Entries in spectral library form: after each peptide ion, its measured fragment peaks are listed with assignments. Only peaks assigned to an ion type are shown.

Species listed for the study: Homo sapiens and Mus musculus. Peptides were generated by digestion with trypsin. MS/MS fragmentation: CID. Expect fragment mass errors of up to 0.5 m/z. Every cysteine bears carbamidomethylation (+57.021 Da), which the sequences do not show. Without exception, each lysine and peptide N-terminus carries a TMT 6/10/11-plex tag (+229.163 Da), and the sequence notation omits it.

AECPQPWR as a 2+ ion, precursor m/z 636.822
273.2	5	a1
301.2	13	b1
402.3	7	a2
430.3	36	b2
458.3	18	y3
562.4	8	a3
590.3	37	b3
628.0	42	p-H2O^2+
683.3	26	y5
787.5	12	a5
797.4	3	b5-H2O
815.4	100	b5
826.4	5	y6-NH3
843.4	36	y6
844.4	4	y6 13C
972.4	19	y7
973.6	4	y7 13C
1098.6	17	b7
Match probability: 0.95

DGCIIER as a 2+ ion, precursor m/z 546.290
175.1	28	y1
287.2	10	y2-NH3
345.2	45	b1
400.3	7	y3-NH3
402.2	3	b2
417.4	6	y3
530.4	4	y4
534.2	2	a3
537.5	37	p-H2O^2+
562.1	20	b3
563.0	2	b3 13C
647.3	10	a4
675.3	57	b4
676.2	6	b4 13C
690.2	3	y5
747.3	65	y6
760.4	4	a5
788.4	62	b5
789.3	5	b5 13C
889.5	11	a6
917.5	100	b6
Match probability: 0.99

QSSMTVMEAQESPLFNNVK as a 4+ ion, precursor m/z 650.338
376.3	100	y1
377.3	30	y1 13C
475.3	50	y2
476.5	11	y2 13C
574.3	88	y8^2+
597.7	69	b9^2+
639.2	87	y9^2+
685.3	16	y4-H2O
686.4	22	y4-NH3
703.5	71	y4
726.7	93	b11^2+
738.7	16	y11^2+
764.4	13	b5
770.1	50	b12^2+
803.4	25	y12^2+
863.4	43	b6
875.1	16	b14^2+
1123.5	11	b8
Match probability: 0.99

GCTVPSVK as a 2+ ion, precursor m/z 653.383
287.2	3	b1
376.2	30	y1
419.2	5	a2
447.2	9	b2
475.3	9	y2
520.2	5	a3
530.3	3	b3-H2O
548.2	35	b3
549.1	4	b3 13C
562.4	10	y3
629.2	25	b4-H2O
630.3	2	b4-H2O 13C
641.4	4	y4-H2O
644.4	100	p-H2O^2+
647.3	21	b4
659.3	54	y4
660.3	4	y4 13C
726.5	3	b5-H2O
758.5	14	y5
831.3	6	b6
859.5	8	y6
912.5	3	b7-H2O
930.4	15	b7
1019.7	4	y7
Match probability: 0.99

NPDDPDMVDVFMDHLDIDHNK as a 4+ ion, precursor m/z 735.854
344.2	9	b1
376.3	11	y1
489.8	10	y10^3+
490.4	7	y2
571.8	23	y12^3+
610.1	31	y13^3+
627.6	7	y3
671.3	51	b4
672.3	8	b4 13C
724.3	7	y4-H2O
757.5	23	y17^3+
795.9	7	y18^3+
807.6	100	y11^2+
834.2	9	y19^3+
857.2	15	y12^2+
883.4	36	b6
884.3	11	b6 13C
914.8	61	y13^2+
964.0	25	y14^2+
1043.7	13	b16^2+
1228.6	10	b9
Match probability: 0.99